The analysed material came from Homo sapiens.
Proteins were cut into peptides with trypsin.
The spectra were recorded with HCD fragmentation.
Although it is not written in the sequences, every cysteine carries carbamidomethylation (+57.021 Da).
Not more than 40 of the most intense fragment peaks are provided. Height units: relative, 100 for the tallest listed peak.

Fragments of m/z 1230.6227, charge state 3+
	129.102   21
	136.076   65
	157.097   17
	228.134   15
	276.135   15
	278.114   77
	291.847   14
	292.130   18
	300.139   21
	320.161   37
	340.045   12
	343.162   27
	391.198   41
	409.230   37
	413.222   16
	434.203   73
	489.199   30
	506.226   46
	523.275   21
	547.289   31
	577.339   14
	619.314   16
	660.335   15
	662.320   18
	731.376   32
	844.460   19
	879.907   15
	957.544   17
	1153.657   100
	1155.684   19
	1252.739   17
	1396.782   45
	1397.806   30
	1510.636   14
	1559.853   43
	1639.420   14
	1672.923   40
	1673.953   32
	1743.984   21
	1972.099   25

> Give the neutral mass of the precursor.
It comes to 3688.846 Da, via (m/z − 1.00728) × 3.

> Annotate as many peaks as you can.
409.230 is y3, 523.275 is y4, 660.335 is y5, 731.376 is y6, 844.460 is y7, 957.544 is y8, 1153.657 is y10, 577.339 is y10²⁺, 1252.739 is y11, 1396.782 is y13, 1559.853 is y14, 1672.923 is y15, 1743.984 is y16, 157.097 is b1, 320.161 is b2, 434.203 is b3, 547.289 is b4, 662.320 is b5, 129.102 is a1, 228.134 is internal NL, 276.135 is internal FQ, 278.114 is internal YN, 292.130 is internal QY, 300.139 is internal PMA, 343.162 is internal NLD, 391.198 is internal YNL, 413.222 is internal PMAL, 506.226 is internal YNLD, 136.076 is Imm-Y

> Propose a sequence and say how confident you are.
(carb)-LYNLDVFQYELYNPMALYGSVPVLLAHNPHR
Confidence in the match: 99%
Alternatives: none found

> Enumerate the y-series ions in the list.
y3, y4, y5, y6, y7, y8, y10, y11, y13, y14, y15 and y16.

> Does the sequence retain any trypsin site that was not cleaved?
No.